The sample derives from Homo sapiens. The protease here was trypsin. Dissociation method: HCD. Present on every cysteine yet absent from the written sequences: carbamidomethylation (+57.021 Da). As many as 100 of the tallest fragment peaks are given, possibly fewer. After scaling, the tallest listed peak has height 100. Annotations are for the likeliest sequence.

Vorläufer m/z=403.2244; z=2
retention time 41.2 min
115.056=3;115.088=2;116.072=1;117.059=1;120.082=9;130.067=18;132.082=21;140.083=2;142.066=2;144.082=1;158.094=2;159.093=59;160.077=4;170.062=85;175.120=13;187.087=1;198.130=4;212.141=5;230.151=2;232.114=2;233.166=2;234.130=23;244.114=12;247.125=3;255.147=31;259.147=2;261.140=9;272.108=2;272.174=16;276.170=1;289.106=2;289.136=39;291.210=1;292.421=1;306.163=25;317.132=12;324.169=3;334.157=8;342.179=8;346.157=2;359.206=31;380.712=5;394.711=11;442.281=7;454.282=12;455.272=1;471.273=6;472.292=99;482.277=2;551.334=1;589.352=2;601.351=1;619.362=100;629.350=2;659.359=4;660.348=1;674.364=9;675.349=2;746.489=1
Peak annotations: {"y1 +R": 175.120, "y2 +P": 272.174, "y3 +S": 359.206, "y4 +L": 472.292, "y5 +F": 619.362, "b2 +WF": 334.157, "y1-NH3": 158.094, "y2-NH3": 255.147, "y3-NH3": 342.179, "y4-H2O": 454.282, "y5-H2O": 601.351, "a2": 306.163, "parent-NH3^2": 394.711, "imm F": 120.082, "imm W": 159.093}
Best match: WFLSPR
Confidence: confident
Chemical formula: C40H56N10O8
Theoretical neutral mass: 804.4283 Da
Mass error: +7.4 ppm
Matched intensity: 58%
Bonds covered: 5 of 5
Order taken from the database: none